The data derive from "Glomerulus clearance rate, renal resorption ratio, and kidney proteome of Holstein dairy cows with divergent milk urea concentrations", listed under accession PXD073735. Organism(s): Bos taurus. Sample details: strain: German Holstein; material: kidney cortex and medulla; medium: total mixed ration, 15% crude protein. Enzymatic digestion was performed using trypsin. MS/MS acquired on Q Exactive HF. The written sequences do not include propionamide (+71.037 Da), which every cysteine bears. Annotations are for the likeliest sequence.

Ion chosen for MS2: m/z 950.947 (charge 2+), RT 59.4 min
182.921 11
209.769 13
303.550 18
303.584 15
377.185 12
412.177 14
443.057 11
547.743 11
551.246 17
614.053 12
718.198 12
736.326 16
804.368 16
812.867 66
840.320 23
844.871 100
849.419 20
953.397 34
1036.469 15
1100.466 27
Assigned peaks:
- y4, 551.25
- y6 +CD, 840.32
- y7 +L, 953.40
- y8 +F, 1100.47
- y14²⁺, 844.87
- y8-CH4SO, 1036.47
- y14-CH4SO²⁺, 812.87
Plausible peptides:
1) VLPGSSM[Oxidation]LFLCDM[Oxidation]QEK [probable]
Mods: oxidation on M7 and oxidation on M13
Chemical formula: C81H133N19O27S3
Calculated monoisotopic mass: 1899.8780 Da
Species: Bos taurus
Observed mass: 1899.879 Da
Order not shown by the fragments: V1-L2, P3-L8, C11-D12, M13-K16